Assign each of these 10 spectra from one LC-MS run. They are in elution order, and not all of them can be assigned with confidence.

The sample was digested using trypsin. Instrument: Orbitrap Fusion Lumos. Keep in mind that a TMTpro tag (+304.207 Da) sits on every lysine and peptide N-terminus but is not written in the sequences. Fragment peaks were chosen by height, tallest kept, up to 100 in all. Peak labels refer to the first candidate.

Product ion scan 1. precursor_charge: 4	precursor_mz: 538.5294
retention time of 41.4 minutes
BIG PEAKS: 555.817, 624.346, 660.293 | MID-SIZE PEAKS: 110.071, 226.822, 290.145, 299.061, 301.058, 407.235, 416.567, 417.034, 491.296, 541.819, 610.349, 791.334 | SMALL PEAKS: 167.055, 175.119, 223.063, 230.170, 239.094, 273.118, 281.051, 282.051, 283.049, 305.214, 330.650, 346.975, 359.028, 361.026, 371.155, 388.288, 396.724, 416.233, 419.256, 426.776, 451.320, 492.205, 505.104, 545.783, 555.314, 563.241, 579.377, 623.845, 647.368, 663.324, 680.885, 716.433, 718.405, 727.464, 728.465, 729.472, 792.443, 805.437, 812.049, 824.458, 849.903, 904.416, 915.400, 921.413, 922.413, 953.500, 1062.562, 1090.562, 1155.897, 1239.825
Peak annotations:
y1 175.119
y2 290.145
y4 492.205
y5 563.241
y6 660.293
y6++ 330.650
y7 791.334
y8 904.416
b2++ 426.776
b3++ 491.296
b4++ 555.817
b5++ 624.346
b5+++ 416.567
b6++ 680.885
y2-NH3 273.118
internal PASD 371.155
H immonium 110.071
whole tag 305.214
Best candidate: KDEEHIMPASDDR
How sure: confident, 99%
Not ruled out: -
Elemental formula: C78[13C]14H149N21[15N]4O31S; Error: -1.8 ppm; Neutral mass: 2150.088 Da; Peptide ends: one end was not made by the enzyme

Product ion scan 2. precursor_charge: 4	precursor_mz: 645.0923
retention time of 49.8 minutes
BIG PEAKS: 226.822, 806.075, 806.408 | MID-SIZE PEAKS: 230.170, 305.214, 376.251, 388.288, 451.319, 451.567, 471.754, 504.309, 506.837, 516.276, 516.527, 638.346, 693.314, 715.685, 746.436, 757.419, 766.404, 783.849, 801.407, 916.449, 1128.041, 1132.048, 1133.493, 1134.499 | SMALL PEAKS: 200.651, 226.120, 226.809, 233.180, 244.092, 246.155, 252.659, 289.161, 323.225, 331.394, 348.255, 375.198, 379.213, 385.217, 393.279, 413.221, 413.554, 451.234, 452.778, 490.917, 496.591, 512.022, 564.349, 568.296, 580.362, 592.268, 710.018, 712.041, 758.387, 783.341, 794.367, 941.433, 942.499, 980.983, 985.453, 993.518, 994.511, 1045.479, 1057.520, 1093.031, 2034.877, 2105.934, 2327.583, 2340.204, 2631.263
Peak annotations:
y1 451.319
y2 580.362
y3++ 506.837
y4++ 564.349
y9+++ 568.296
y11++ 980.983
b1 376.251
b2 504.309
b4 746.436
y13-NH3++ 1093.031
a1 348.255
whole tag 305.214
Best candidate: AQIEETSSDYDKEK and a sodium ion in place of a proton (+21.982 Da), position not fixed by the fragments
How sure: probable, 90%
Not ruled out: -
Neutral mass: 2576.340 Da

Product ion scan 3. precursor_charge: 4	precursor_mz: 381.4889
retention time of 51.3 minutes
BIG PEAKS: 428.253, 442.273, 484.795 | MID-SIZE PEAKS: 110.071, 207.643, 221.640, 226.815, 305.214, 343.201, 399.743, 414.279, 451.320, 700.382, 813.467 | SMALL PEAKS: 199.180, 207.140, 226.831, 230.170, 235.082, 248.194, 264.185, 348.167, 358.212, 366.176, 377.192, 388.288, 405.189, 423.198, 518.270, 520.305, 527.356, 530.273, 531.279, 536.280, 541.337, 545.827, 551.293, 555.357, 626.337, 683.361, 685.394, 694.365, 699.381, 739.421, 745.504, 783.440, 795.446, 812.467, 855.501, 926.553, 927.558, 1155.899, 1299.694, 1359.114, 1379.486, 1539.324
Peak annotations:
y1 451.320
y3 685.394
y3++ 343.201
y4++ 399.743
y5 855.501
y5++ 428.253
y6++ 484.795
y7++ 541.337
b1 442.273
b1++ 221.640
b2 555.357
b7+++ 358.212
a1 414.279
a2 527.356
internal D[Dehydrated]H 235.082
internal LD[Dehydrated]H 348.167
internal GLD[Dehydrated]H 405.189
H immonium 110.071
whole tag 305.214
Best candidate: HILGLD[Dehydrated]HK
How sure: probable, 90%
Not ruled out: -
Elemental formula: C58[13C]14H117N15[15N]4O16; Error: -0.8 ppm; Neutral mass: 1521.926 Da

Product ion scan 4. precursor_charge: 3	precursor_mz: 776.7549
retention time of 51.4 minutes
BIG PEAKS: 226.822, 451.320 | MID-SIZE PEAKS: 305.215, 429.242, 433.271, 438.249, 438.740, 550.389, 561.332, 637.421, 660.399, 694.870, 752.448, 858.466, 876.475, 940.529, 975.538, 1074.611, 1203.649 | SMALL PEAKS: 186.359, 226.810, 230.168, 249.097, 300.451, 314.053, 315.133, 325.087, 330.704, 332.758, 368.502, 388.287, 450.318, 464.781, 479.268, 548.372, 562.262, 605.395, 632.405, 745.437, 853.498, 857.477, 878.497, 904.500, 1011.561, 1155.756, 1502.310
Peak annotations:
y1 451.320
y2 550.389
y3 637.421
y4 752.448
y5 853.498
y6 940.529
y7 1011.561
b1 433.271
b2 561.332
b3 660.399
b5 876.475
b6 975.538
b7 1074.611
b8 1203.649
b5-H2O 858.466
a3 632.405
whole tag 305.215
Best candidate: QQVN[Deamidated]TVVENASTDSVK
How sure: probable, 95%
Not ruled out: -
Elemental formula: C86[13C]14H168N22[15N]4O36; Error: -1.6 ppm; Neutral mass: 2327.243 Da

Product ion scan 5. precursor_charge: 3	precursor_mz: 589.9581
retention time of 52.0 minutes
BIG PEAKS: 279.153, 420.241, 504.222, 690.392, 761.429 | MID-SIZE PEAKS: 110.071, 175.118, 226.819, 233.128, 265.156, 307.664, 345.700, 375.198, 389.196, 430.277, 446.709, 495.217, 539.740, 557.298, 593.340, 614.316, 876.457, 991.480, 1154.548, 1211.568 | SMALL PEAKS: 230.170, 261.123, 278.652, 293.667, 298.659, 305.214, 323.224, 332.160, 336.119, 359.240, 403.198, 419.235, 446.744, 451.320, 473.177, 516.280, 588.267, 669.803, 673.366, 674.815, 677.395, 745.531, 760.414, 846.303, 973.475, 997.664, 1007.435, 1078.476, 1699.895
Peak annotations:
y1 175.118
y3 359.240
y4 430.277
y5 593.340
y6 690.392
y6++ 345.700
y7 761.429
y8 876.457
y9 991.480
y10 1154.548
y11 1211.568
y12++ 674.815
b1 420.241
b2 557.298
b2++ 279.153
b3 614.316
b3++ 307.664
b4++ 389.196
b5++ 446.709
b6 1007.435
b6++ 504.222
b7 1078.476
b7++ 539.740
b8++ 588.267
b9++ 669.803
y6-NH3 673.366
y9-H2O 973.475
b3-H2O++ 298.659
b6-H2O++ 495.217
internal PY-CO 233.128
internal PY 261.123
internal APY 332.160
internal GYD 336.119
internal APYA 403.198
internal HGYD 473.177
internal PYAAL 516.280
H immonium 110.071
whole tag 305.214
Best candidate: N[Deamidated]HGYDDAPYAALR
How sure: confident, 99%
Not ruled out: -
Elemental formula: C72[13C]7H115N19[15N]2O25; Error: -1.3 ppm; Neutral mass: 1766.852 Da

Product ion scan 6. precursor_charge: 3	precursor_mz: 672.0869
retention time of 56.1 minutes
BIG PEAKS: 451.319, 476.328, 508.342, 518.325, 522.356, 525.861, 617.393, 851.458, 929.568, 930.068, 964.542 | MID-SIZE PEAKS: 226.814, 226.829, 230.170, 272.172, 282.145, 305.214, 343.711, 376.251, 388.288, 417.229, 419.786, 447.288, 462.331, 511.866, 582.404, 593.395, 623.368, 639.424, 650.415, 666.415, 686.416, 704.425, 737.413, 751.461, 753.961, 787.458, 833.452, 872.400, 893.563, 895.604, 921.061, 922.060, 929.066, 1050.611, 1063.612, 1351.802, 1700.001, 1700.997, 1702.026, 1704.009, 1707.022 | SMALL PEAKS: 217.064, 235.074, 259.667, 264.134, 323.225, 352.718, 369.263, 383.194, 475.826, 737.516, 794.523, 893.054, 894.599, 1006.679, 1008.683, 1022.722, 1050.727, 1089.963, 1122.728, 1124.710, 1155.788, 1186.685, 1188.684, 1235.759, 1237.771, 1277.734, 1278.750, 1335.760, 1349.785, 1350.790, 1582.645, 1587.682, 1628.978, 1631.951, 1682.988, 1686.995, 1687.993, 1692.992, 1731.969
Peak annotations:
y1 451.319
y2 508.342
y3 623.368
y4 737.413
y5 851.458
y6 964.542
y7 1063.612
y9 1277.734
b1 737.516
b1++ 369.263
b2++ 419.786
b3++ 476.328
b4 1050.727
b4++ 525.861
b5++ 582.404
b6++ 639.424
b8++ 753.961
a4 1022.722
precursor-NH3+++ 666.415
whole tag 305.214
Best candidate: KTLVLNNN[Deamidated]GK
How sure: confident, 99%
Not ruled out: -
Elemental formula: C71[13C]21H159N17[15N]6O25; Error: -0.8 ppm; Neutral mass: 2013.239 Da

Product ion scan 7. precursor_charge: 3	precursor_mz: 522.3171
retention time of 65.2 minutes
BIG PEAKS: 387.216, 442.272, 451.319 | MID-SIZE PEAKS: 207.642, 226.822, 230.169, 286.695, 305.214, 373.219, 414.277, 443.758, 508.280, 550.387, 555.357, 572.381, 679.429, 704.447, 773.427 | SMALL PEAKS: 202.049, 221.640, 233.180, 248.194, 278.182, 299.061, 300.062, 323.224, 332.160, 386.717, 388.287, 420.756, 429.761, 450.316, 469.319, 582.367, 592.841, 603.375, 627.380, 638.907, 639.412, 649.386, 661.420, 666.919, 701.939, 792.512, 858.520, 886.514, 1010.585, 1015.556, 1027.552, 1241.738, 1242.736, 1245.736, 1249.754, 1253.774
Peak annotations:
y1 451.319
y2 550.387
y3 679.429
y4 792.512
y5 1010.585
b1 442.272
b1++ 221.640
b2 555.357
b2++ 278.182
b3 773.427
b3++ 387.216
b4 886.514
b4++ 443.758
b5 1015.556
b5++ 508.280
y3-H2O 661.420
a1 414.277
a4 858.520
internal LW[Dioxidation] 332.160
whole tag 305.214
Best candidate: HLW[Dioxidation]LEVK
How sure: probable, 90%
Not ruled out: -
Elemental formula: C61[13C]14H119N13[15N]4O18; Error: +1.6 ppm; Neutral mass: 1563.929 Da

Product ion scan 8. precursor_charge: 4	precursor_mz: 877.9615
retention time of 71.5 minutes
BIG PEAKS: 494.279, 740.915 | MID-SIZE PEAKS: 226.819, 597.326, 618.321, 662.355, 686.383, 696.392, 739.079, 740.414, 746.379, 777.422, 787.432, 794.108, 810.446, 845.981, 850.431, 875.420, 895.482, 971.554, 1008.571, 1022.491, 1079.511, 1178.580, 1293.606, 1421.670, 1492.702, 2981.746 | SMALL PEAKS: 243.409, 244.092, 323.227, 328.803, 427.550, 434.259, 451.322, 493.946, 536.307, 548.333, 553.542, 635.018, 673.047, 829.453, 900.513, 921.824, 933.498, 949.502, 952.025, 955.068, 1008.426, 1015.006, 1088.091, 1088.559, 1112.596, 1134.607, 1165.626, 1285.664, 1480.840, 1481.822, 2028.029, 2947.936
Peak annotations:
y6 618.321
y7 746.379
y8 875.420
y9 1022.491
y10 1079.511
y11 1178.580
y12 1293.606
y14 1421.670
y15 1492.702
b1 434.259
b5 933.498
b7++ 740.915
b7+++ 494.279
b10++ 895.482
b10+++ 597.326
b11++ 952.025
b11+++ 635.018
b12++ 1008.571
b13+++ 696.392
b15+++ 739.079
b16++ 1165.626
b16+++ 777.422
b17+++ 810.446
b18+++ 829.453
internal GAD 244.092
internal PPDLI 536.307
internal DK 548.333
Best candidate: EDRLDKDPPDLIAGADVGFEQGGEVTR via the M+1 peak
How sure: confident, 99%
Not ruled out: -
Elemental formula: C139[13C]14H245N37[15N]4O52; Neutral mass: 3507.817 Da (M+1 peak)

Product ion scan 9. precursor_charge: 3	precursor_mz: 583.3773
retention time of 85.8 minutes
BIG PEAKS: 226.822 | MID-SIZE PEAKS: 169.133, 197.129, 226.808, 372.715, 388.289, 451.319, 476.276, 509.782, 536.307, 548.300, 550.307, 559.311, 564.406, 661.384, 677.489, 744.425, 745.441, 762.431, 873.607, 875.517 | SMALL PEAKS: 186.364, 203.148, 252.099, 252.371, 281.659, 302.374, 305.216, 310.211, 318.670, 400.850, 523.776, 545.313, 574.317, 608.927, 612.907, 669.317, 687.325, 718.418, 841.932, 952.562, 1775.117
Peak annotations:
y1 451.319
y2 564.406
y3 677.489
y5 873.607
b2 548.300
b3 661.384
b4 762.431
b5 875.517
b4-H2O 744.425
internal LPV 310.211
whole tag 305.216
Best candidate: N[Deamidated]QITLPVILK
How sure: likely, 75%
Not ruled out: NQ[Deamidated]ITLPVILK - unlikely, 25%
The peaks do not settle the modification site.
Neutral mass: 1747.110 Da

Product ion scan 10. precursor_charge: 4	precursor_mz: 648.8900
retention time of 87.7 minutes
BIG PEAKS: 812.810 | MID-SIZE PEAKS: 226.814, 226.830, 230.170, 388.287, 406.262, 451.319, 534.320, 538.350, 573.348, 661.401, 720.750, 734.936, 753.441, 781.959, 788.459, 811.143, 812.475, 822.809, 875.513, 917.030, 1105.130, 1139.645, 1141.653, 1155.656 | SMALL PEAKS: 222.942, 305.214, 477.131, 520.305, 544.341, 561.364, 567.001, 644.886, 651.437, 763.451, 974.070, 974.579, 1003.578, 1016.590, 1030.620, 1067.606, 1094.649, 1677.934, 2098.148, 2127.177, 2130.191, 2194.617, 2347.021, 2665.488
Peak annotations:
y1 451.319
y2 538.350
y3 651.437
y8++ 753.441
y10+++ 573.348
y11++ 917.030
b1 406.262
b2 534.320
b5 875.513
b6 974.579
y4-NH3 763.451
whole tag 305.214
Best candidate: TQLIDVIAEKAELSK with a sodium ion in place of a proton (+21.982 Da) (unlocalised)
How sure: probable, 90%
Not ruled out: -
Neutral mass: 2591.531 Da